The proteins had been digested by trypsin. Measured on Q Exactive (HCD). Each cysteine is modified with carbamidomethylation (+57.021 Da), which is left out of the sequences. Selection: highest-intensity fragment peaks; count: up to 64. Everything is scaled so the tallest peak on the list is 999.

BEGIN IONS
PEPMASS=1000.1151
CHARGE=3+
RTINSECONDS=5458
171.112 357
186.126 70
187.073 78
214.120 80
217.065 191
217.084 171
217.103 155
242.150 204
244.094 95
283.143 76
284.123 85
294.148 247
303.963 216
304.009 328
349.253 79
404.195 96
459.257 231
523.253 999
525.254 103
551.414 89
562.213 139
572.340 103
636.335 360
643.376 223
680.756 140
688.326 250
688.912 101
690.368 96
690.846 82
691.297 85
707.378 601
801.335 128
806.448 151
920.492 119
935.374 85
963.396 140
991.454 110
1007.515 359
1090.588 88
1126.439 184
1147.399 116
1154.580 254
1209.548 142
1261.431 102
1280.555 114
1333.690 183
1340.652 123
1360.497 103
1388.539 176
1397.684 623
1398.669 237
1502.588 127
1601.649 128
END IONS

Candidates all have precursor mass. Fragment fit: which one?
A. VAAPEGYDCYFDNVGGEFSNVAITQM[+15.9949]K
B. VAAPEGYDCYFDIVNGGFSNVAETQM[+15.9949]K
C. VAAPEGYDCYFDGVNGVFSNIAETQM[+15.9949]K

Select A (VAAPEGYDCYFDNVGGEFSNVAITQM[+15.9949]K).

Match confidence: 0.99
Peak annotations: 523.253 [y4]; 1397.684 [y13]; 707.378 [y6]; 636.335 [y5]; 1007.515 [y9]; 171.112 [b2]; 1154.580 [y10]; 688.326 [b7]; 294.148 [y2]; 459.257 [y4-CH4SO]; 643.376 [y6-CH4SO]; 242.150 [b3]; 1126.439 [b10]; 1388.539 [b12]; 806.448 [y7]; 963.396 [b9]; 562.213 [int PEGYD]; 1601.649 [b14]; 1502.588 [b13]; 1340.652 [y12]; 920.492 [y8]; 572.340 [y5-CH4SO]; 404.195 [y3-H2O]; 244.094 [int GGE]; 1090.588 [y10-CH4SO]; 284.123 [int PEG]; 214.120 [int NV]